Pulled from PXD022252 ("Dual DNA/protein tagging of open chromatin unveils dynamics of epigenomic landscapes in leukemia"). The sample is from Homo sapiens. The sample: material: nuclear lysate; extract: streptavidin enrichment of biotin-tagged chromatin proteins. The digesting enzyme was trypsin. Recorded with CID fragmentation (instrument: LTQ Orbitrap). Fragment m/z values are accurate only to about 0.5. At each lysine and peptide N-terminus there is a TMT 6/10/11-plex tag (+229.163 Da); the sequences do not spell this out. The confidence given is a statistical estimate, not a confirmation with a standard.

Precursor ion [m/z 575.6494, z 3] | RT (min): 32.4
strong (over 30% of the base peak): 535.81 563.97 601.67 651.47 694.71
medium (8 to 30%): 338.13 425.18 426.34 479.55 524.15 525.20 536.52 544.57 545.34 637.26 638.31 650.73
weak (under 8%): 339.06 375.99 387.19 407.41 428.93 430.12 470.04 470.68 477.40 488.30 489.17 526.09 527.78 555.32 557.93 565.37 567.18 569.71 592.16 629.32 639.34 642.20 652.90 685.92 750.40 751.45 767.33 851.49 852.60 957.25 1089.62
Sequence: AEAQGSTTLLVSYR
Chance of being right: 0.99
PTMs: only the fixed ones
Chemical formula: C72[13C]4H126N19[15N]O25
Precursor mass error: -2.5 ppm
Intensity explained: 53%
Backbone bonds with an ion: 7 of 13
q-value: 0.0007
Species: Homo sapiens
Annotation: y2 338.13 | y3 425.18 | b8 2+ 488.30 | y4 524.15 | y4 isotope 525.20 | b9-H2O 2+ 535.81 | b9 2+ 544.57 | parent-H2O 3+ 569.71 | b10 2+ 601.67 | b4 629.32 | y5 637.26 | b11 2+ 650.73 | b12 2+ 694.71 | y6 750.40 | y7 851.49 | y7 isotope 852.60